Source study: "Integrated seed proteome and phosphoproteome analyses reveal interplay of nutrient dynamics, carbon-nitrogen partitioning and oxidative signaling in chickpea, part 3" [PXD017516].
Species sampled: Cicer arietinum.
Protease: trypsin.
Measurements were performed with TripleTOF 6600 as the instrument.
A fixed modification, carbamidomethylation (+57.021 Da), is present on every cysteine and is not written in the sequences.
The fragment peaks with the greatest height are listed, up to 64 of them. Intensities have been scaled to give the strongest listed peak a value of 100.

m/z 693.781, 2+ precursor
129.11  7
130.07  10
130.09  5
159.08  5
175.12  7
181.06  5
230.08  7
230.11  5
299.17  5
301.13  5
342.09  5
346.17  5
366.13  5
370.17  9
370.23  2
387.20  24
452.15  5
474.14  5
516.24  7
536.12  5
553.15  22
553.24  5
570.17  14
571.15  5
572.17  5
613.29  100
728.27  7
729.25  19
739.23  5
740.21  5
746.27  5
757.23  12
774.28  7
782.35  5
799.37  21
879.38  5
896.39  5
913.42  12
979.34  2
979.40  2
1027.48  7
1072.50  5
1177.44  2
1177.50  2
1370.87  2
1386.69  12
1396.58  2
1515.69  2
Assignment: EDDNNWPEPDR (99%)
Molecular formula: C57H79N17O24
Matched intensity: 55%
Backbone bonds with an ion: 6 of 10
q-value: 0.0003
Precursor neutral mass: 1385.547 Da
Residues the ladder does not order: E1-N4, P9-D10
Assigned peaks: 175.12 (y1), 230.08 (int DN), 342.09 (b3-H2O), 370.17 (y3-NH3), 387.20 (y3), 474.14 (b4), 516.24 (y4), 570.17 (b5-H2O), 613.29 (y5), 757.23 (b6-NH3), 782.35 (y6-NH3), 799.37 (y6), 896.39 (y7-NH3), 913.42 (y7)